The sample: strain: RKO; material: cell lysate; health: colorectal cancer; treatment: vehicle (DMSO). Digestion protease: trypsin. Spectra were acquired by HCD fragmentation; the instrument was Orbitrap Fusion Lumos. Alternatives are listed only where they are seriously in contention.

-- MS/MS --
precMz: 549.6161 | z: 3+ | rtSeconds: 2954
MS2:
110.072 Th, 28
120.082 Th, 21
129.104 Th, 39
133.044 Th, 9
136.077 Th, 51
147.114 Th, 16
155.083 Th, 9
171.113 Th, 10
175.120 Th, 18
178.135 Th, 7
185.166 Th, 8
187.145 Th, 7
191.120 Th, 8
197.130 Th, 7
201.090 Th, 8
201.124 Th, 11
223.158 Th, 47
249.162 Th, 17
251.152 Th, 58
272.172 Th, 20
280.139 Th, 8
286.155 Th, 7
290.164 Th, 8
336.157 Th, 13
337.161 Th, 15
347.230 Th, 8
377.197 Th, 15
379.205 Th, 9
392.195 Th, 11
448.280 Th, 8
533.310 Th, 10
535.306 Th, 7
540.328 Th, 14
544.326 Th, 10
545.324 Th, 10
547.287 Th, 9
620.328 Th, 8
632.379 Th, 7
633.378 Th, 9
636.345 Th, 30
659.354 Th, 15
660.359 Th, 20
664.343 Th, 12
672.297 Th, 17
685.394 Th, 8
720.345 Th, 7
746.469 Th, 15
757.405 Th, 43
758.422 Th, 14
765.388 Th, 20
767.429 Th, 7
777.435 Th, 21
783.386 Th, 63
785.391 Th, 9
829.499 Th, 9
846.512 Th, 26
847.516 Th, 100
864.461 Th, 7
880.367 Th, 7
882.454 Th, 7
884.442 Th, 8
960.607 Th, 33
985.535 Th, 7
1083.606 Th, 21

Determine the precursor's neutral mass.
With 1.00728 as the proton mass, (m/z − 1.00728) × 3 = 1645.826 Da.

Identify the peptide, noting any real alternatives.
1. YGRPPPDVEGMTSLK (confidence 99%)

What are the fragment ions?
147.11 → y1
347.23 → y3
448.28 → y4
290.16 → y5^2
636.35 → y6
765.39 → y7
864.46 → y8
377.20 → b3
286.16 → b5^2
783.39 → b7
392.20 → b7^2
882.45 → b8
129.10 → y1-H2O
136.08 → imm Y

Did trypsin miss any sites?
Missed cleavages: none.